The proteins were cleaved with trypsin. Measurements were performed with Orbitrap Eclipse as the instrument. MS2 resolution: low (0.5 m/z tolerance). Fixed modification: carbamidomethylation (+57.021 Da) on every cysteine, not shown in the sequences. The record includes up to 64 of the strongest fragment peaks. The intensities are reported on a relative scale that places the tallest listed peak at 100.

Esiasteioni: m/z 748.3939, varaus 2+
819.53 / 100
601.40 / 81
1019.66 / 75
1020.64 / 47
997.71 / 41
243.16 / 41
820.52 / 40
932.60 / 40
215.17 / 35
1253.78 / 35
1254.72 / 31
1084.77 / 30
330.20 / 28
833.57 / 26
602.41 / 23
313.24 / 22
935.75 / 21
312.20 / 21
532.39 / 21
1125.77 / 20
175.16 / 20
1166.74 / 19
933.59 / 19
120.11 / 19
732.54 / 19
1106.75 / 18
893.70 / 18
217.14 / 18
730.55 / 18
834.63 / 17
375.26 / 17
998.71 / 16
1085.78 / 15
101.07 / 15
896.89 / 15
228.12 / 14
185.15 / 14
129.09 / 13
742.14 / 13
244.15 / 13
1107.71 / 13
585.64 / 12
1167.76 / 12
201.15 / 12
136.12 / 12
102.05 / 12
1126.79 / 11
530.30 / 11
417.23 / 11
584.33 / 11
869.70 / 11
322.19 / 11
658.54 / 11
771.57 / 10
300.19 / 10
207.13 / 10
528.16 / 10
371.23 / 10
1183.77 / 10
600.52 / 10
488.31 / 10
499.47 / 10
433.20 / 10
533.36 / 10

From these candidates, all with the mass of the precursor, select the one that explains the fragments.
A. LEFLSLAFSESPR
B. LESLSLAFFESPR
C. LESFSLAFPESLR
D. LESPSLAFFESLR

Answer: C (LESFSLAFPESLR). b and y ion matches: 5 for A, 7 for B, 10 for C and 7 for D.

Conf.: almost certain, 99%
Ions assigned: 120.11 imm(F) | 175.16 y1 | 215.17 a2 | 243.16 b2 | 312.20 b3-H2O | 330.20 b3 | 375.26 y3 | 584.33 y5-NH3 | 601.40 y5 | 602.41 y5 isotope | 730.55 b7-H2O or y6-H2O | 819.53 y7 | 820.52 y7 isotope | 932.60 y8 | 933.59 y8 isotope | 1019.66 y9 | 1020.64 y9 isotope | 1166.74 y10 | 1167.76 y10 isotope | 1253.78 y11 | 1254.72 y11 isotope